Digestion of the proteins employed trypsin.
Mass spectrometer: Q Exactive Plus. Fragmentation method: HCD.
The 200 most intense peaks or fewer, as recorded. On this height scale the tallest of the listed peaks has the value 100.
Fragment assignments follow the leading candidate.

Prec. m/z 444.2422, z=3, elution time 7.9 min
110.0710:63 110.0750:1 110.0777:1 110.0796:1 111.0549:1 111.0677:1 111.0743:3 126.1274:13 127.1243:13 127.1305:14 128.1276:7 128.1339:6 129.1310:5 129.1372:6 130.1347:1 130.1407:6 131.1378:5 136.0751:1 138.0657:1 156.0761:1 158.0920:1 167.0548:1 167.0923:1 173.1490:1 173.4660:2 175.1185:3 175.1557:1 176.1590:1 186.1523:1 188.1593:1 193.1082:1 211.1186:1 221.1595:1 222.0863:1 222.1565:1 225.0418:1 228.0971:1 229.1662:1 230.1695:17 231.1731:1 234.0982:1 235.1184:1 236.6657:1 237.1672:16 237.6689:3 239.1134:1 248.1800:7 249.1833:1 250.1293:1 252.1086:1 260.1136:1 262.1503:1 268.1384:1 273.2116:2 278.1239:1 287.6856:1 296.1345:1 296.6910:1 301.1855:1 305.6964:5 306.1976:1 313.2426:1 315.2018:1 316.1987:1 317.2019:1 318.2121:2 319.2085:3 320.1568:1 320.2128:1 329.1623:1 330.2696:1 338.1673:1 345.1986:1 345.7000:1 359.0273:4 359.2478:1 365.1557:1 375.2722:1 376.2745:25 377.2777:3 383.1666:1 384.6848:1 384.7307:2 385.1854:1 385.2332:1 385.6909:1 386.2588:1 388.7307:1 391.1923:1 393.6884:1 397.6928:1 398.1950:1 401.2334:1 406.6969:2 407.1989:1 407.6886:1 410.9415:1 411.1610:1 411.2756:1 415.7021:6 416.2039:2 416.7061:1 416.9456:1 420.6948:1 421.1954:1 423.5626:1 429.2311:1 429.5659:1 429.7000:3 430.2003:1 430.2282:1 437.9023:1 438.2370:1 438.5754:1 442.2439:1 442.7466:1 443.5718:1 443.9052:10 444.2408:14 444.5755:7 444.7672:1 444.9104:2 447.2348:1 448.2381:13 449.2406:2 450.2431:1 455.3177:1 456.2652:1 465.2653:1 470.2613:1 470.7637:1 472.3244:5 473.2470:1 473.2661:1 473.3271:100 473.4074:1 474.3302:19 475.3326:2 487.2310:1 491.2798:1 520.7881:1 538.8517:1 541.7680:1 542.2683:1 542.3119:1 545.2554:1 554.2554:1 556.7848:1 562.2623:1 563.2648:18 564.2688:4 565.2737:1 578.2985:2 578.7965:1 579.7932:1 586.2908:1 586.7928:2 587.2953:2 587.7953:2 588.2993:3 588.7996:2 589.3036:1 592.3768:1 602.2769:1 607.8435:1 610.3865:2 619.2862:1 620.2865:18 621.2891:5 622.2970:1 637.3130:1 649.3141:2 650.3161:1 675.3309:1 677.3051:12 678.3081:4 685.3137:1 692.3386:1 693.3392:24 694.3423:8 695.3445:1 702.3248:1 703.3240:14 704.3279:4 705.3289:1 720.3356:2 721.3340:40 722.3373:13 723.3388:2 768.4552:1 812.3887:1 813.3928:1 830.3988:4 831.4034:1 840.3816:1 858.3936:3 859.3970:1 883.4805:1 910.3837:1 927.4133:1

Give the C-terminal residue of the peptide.
Lysine, K.

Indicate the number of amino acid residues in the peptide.
7 residues in total.

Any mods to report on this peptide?
Modified: yes (a TMT 6/10/11-plex tag on the N-terminus, dioxidation on W1 and a TMT 6/10/11-plex tag on K7).

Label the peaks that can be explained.
110.0710 imm(H); 126.1274 reporter ion; 127.1243 reporter ion; 127.1305 reporter ion; 128.1276 reporter ion; 128.1339 reporter ion; 129.1310 reporter ion; 129.1372 reporter ion; 130.1347 reporter ion; 130.1407 reporter ion; 131.1378 reporter ion; 211.1186 int(TH-CO); 230.1695 cleaved tag; 231.1731 cleaved tag 13C; 235.1184 int(HP); 237.1672 y2++; 237.6689 y2++ 13C; 239.1134 int(TH); 278.1239 int(GTH-H2O); 296.1345 int(GTH); 305.6964 y3++; 306.1976 y3++ 13C; 359.2478 y1-NH3; 376.2745 y1; 377.2777 y1 13C; 384.7307 y5++; 385.2332 y5++ 13C; 411.1610 int(DGTH); 420.6948 b5-H2O++; 421.1954 b5-H2O++ 13C; 429.7000 b5++; 430.2003 b5++ 13C; 438.2370 parent-H2O+++; 438.5754 parent-H2O+++ 13C; 442.2439 y6++; 442.7466 y6++ 13C; 444.2408 parent+++; 444.5755 parent+++ 13C; 444.9104 parent+++ 13C2; 448.2381 b1; 449.2406 b1 13C; 450.2431 b1 13C2; 455.3177 y2-H2O; 473.3271 y2; 474.3302 y2 13C; 475.3326 y2 13C2; 545.2554 b2-H2O; 563.2648 b2; 564.2688 b2 13C; 565.2737 b2 13C2; 592.3768 y3-H2O; 602.2769 b3-H2O; 610.3865 y3; 620.2865 b3; 621.2891 b3 13C; 622.2970 b3 13C2; 693.3392 a4; 694.3423 a4 13C; 695.3445 a4 13C2; 703.3240 b4-H2O; 704.3279 b4-H2O 13C; 705.3289 b4-H2O 13C2; 721.3340 b4; 722.3373 b4 13C; 723.3388 b4 13C2; 768.4552 y5; 830.3988 a5; 831.4034 a5 13C; 840.3816 b5-H2O; 858.3936 b5; 859.3970 b5 13C; 883.4805 y6

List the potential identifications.
1. [+229.1629]-W[+31.9898]DGTHPK[+229.1629]: good, 90%

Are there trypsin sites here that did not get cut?
Count: 0.

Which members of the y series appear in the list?
y1, y2, y3, y5 and y6.